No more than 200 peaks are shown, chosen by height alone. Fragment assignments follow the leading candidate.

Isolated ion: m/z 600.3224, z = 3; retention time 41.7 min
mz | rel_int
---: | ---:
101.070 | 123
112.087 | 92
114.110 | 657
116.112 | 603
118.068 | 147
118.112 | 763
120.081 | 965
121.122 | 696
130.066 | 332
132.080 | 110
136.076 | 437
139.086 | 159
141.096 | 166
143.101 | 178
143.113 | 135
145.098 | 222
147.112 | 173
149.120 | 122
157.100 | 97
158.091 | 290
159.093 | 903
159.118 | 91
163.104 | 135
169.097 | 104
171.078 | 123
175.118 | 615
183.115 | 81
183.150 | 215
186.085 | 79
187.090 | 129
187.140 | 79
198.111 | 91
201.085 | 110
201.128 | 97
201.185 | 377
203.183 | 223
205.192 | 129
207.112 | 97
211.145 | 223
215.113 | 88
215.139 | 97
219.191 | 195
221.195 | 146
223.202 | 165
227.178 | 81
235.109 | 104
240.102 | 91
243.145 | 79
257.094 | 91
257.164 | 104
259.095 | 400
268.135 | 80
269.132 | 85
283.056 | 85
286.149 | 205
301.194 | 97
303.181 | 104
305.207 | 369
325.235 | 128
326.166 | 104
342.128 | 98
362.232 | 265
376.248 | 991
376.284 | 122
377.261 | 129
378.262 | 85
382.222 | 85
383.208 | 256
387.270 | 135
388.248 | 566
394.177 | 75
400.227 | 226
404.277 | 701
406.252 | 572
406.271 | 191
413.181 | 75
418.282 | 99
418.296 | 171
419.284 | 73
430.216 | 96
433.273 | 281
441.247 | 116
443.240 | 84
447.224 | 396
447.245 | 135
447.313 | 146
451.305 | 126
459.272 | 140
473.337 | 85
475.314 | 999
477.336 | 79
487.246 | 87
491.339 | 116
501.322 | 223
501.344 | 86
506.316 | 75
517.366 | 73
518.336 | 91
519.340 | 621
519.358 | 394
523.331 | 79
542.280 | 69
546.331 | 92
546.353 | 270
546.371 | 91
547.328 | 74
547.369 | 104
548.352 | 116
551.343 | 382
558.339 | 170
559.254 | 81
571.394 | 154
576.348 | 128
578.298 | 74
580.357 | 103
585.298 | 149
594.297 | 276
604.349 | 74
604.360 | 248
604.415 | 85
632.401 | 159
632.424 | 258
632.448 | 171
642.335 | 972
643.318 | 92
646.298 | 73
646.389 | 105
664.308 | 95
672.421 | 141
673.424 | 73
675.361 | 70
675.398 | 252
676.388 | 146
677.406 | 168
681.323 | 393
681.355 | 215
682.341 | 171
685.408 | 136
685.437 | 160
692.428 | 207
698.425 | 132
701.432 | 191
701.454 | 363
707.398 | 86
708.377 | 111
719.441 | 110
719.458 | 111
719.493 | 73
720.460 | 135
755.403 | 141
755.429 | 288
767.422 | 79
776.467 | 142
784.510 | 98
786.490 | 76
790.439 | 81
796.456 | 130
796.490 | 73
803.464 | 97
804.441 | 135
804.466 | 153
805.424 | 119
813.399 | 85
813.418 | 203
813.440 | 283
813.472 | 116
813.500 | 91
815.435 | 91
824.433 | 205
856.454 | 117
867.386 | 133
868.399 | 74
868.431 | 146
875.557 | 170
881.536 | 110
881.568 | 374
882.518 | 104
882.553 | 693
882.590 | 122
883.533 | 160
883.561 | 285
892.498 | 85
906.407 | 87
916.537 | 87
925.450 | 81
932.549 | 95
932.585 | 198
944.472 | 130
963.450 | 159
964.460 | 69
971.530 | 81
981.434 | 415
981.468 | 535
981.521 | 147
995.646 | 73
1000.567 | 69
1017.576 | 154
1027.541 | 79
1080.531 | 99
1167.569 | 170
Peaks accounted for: 175.118 y1; 303.181 y2; 447.224 y4; 594.297 y5; 681.323 y6; 981.468 y9; 1080.531 y10; 1167.569 y11; 406.252 b1; 519.340 b2; 632.424 b3; 719.458 b4; 875.557 b6; 932.585 b7; 158.091 y1-NH3; 286.149 y2-NH3; 215.113 y4-H2O^2; 664.308 y6-NH3; 906.407 y8-H2O; 963.450 y9-H2O; 501.322 b2-H2O; 701.454 b4-H2O; 491.339 a2; 101.070 immonium Q; 112.087 immonium R-NH3; 159.093 immonium W; 114.110 reporter ion; 116.112 reporter ion; 118.112 reporter ion; 121.122 reporter ion; 964.460 y9-H2O 13C
Best hit: [iTRAQ8plex]-TLLSVGGWSFGSQR (very strong)
Modifications: an iTRAQ 8-plex tag on the N-terminus; Calculated monoisotopic mass: 1797.9680 Da; Share of listed intensity explained: 26%; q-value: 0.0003; Protein: Chitinase-3-like protein 1 (CHI3L1, A0ABI7XJW8); Taxon: Felis catus; Precursor neutral mass: 1797.945 Da; Residues whose order the peaks leave open: G11-S12

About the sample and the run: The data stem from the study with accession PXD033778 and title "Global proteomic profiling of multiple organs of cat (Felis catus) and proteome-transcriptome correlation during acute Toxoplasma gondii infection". The analysed material came from Felis catus. Sample details: time: 7 days post-infection. Peptides were produced with trypsin as the protease. Run on TripleTOF 5600.